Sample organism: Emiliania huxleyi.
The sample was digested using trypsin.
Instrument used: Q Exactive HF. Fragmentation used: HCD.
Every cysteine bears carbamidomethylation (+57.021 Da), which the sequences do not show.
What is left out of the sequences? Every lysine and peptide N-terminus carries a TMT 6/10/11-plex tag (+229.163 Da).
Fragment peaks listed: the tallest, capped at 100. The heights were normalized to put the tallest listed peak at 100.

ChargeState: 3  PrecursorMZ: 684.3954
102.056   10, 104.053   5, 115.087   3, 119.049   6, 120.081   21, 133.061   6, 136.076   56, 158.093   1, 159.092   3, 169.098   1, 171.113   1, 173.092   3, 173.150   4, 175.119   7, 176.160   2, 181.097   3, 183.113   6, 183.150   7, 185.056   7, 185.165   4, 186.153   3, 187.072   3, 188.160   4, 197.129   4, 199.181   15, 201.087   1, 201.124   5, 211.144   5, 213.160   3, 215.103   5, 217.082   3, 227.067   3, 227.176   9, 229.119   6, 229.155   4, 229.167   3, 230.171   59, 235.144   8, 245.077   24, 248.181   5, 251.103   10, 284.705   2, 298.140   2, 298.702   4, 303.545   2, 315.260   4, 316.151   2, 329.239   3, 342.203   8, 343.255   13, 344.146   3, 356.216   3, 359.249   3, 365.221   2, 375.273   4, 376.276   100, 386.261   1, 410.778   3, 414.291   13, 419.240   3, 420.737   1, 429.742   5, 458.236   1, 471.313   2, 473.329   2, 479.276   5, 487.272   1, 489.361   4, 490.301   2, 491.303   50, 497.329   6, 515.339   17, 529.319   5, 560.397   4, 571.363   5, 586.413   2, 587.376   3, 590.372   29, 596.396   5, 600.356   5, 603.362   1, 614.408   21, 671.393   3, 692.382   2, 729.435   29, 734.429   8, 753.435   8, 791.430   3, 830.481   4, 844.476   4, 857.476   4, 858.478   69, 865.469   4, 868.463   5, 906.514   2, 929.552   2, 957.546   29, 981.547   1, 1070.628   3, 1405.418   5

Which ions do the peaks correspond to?
y1 = 376.276, y2 = 491.303, y3 = 590.372, y4 = 753.435, y5 = 868.463, y6 = 981.547, b1 = 343.255, b2 = 414.291, b3 = 515.339, b4 = 614.408, b5 = 729.435, b6 = 858.478, b7 = 957.546, b8 = 1070.628, y1-17 = 359.249, b3-18 = 497.329, b4-18 = 596.396, a1 = 315.260, a4 = 586.413, a6 = 830.481, a7 = 929.552, internal-AT = 173.092, internal-TV-18 = 183.113, internal-VL-28 = 185.165, internal-LL-28 = 199.181, internal-TV = 201.124, internal-VL = 213.160, internal-VD = 215.103, internal-DE-28 = 217.082, internal-DE-18 = 227.067, internal-LL = 227.176, internal-EV = 229.119, internal-DE = 245.077, internal-TVD-18 = 298.140, internal-TVD = 316.151, internal-EVL = 342.203, internal-VDE = 344.146, imm E = 102.056, imm Y = 136.076, whole tag = 230.171

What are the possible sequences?
LATVDEVLLDYVDK
Estimated confidence: secure, 99%
Other candidates: none